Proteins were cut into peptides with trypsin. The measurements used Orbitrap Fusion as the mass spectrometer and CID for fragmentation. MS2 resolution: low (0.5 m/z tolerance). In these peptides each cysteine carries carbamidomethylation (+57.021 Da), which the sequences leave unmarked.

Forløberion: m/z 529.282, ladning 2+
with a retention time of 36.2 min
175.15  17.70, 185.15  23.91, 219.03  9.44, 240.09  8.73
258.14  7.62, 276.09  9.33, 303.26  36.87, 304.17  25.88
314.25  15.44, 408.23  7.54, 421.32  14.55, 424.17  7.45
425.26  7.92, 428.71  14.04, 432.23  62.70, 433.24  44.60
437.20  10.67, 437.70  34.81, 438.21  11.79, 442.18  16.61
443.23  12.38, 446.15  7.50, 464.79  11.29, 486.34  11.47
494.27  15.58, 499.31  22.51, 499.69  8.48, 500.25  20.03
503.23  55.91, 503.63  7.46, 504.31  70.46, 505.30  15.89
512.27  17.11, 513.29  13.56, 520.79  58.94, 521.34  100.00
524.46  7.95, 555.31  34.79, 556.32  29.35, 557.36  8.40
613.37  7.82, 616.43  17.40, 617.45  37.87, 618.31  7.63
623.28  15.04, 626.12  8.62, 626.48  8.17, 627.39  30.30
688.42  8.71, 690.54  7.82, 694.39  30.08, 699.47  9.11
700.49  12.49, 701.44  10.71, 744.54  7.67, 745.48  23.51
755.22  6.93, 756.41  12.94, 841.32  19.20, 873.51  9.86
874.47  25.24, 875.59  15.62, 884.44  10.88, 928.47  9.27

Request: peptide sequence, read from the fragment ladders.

The 2+ precursor at m/z 529.282 corresponds to a neutral mass of 1056.549 Da.

Reading from the C-terminal end, the y series starts at water plus a proton (19.018):
y1 175.15: +156.13 = R
y2 303.26: +128.11 = K/Q
y3 432.23: +128.97 = E
y4 503.23: +71.00 = A
y5 616.43: +113.20 = L/I
y6 744.54: +128.11 = K/Q
y7 873.51: +128.97 = E
Taking the last y ion from MH+ leaves 184.05 = a gap that may be A + L/I, or P + S (this step gives no order)

b series, N-terminal end first, starting from the mass of a proton (1.007):
b2 185.15: +184.14 = a gap that may be A + L/I, or P + S (this step gives no order)
b3 314.25: +129.10 = E
b4 442.18: +127.93 = K/Q
b5 555.31: +113.13 = L/I
b6 626.48: +71.17 = A
Interval from the last b ion to the full peptide (MH+ less H2O): 413.07 = a gap, left open

These singly charged ions give only part of the sequence: [184.14]E(K/Q)LAE(K/Q)R. Each L may be isoleucine.

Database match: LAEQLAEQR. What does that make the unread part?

- LA: calculated 184.121, observed 184.14
The peptide's calculated mass is 1056.556 Da.

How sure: confident
Fragment annotation: y1 175.15, b2 185.15, y2 303.26, b3 314.25, b4-H2O 424.17, b4-NH3 425.26, y3 432.23, y7^2 437.70, b4 442.18, y4 503.23, b5 555.31, y5 616.43, b6 626.48, y6 744.54, y7 873.51